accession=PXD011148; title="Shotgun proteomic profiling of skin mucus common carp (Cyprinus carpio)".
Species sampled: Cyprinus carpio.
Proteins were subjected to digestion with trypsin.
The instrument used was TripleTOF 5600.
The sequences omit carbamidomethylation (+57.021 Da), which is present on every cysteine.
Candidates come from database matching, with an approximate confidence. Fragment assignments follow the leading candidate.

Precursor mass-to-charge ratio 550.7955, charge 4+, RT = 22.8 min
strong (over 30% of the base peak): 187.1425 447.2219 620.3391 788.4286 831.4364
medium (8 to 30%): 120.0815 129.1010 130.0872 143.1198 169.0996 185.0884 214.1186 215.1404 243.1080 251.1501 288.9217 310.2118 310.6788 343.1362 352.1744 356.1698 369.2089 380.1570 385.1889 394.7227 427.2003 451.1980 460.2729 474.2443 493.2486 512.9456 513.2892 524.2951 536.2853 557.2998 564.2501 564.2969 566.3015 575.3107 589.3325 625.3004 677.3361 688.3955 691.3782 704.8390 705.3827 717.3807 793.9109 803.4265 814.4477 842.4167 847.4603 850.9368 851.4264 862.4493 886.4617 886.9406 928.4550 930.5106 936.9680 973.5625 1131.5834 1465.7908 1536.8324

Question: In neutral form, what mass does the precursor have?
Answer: With 1.00728 as the proton mass, (m/z − 1.00728) × 4 = 2199.153 Da.

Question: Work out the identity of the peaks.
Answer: 447.2219: y4 | 575.3107: y5 +K | 688.3955: y6 +I | 803.4265: y7 +D | 1131.5834: y10 +AEK | 566.3015: y10^2+ | 793.9109: y14^2+ | 850.9368: y15^2+ +N | 886.4617: y16^2+ +A | 936.9680: y17^2+ +T | 215.1404: b2 +IT | 129.1010: y1-H2O | 130.0872: y1-NH3 | 557.2998: y5-H2O | 842.4167: y15-NH3^2+ | 928.4550: y17-NH3^2+ | 310.2118: b3-H2O | 187.1425: a2 | 343.1362: int NNN

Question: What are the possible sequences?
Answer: ITITANNNNIAEKDIKGNEK [0.99]

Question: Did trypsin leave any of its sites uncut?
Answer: 2 altogether: after K13 and K16.